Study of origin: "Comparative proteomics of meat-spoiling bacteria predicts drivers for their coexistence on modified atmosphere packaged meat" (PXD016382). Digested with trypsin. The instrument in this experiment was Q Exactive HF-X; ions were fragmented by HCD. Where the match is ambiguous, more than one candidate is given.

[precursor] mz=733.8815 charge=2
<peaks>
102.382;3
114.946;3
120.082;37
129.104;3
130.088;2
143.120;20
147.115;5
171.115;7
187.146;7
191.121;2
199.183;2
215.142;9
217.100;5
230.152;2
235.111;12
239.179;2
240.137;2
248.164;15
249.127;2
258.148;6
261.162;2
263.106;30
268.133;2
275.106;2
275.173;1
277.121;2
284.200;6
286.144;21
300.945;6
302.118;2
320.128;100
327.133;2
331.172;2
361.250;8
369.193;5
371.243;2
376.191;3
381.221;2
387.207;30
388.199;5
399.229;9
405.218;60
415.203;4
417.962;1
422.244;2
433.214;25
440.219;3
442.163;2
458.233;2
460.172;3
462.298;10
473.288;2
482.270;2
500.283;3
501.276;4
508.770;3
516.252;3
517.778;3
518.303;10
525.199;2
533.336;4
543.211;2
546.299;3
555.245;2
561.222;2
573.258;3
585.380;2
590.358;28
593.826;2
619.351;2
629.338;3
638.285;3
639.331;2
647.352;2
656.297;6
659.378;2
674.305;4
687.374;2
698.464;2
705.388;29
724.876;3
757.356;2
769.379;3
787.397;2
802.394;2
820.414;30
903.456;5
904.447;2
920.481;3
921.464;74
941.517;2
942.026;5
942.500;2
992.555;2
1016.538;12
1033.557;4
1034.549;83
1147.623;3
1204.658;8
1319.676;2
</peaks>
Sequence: FDGILTDN[Deamidated]GATITK (prob. 0.99)
Modifications: deamidation on N8
Molecular formula: C64H103N15O24
Mass error: +12.5 ppm
Matched intensity: 80%
Backbone bonds with an ion: 13 of 13
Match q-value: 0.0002
Peak assignments:
mz,ion
147.12,y1
248.16,y2
361.25,y3
462.30,y4
533.34,y5
590.36,y6
705.39,y7
820.41,y8
921.46,y9
1034.55,y10
517.78,y10++
1204.66,y12
1319.68,y13
263.11,b2
320.13,b3
433.21,b4
546.30,b5
647.35,b6
129.10,y1-H2O
130.09,y1-NH3
230.15,y2-H2O
687.37,y7-H2O
903.46,y9-H2O
1016.54,y10-H2O
508.77,y10-H2O++
593.83,y12-H2O++
302.12,b3-H2O
415.20,b4-H2O
629.34,b6-H2O
235.11,a2
405.22,a4
518.30,a5
619.35,a6
724.88,prec-H2O++
143.12,internal-GI-CO
171.12,internal-GI
187.15,internal-LT-CO
215.14,internal-LT
284.20,internal-GIL
286.14,internal-DGI
399.23,internal-DGIL
120.08,imm(F)